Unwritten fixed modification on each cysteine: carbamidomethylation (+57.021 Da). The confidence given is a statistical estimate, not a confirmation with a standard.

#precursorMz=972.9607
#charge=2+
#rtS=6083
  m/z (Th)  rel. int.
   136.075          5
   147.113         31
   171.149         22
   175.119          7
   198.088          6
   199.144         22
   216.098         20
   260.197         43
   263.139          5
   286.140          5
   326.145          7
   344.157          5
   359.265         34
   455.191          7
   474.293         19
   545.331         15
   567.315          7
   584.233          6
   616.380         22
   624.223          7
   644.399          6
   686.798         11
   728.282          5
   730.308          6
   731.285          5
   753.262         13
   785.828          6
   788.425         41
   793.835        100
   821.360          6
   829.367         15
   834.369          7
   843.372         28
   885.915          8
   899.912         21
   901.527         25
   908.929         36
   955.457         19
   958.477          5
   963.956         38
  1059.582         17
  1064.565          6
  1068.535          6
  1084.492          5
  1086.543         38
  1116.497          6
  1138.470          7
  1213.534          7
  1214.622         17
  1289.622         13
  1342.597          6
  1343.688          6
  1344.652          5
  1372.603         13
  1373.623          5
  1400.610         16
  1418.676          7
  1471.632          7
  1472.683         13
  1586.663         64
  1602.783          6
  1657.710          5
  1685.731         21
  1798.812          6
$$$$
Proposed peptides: unidentified
Precursor neutral mass: 1943.907 Da

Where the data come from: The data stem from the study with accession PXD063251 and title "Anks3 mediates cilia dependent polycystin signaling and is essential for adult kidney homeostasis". This one is from Mus musculus. The sample: strain: Pkd1 flox/flox; Pax8rtTA; TetOCre; material: primary kidney cell culture; extract: anti-Anks3 immunoprecipitate, 75 kDa gel band. Cleaved with trypsin. For these measurements the instrument was Q Exactive Plus.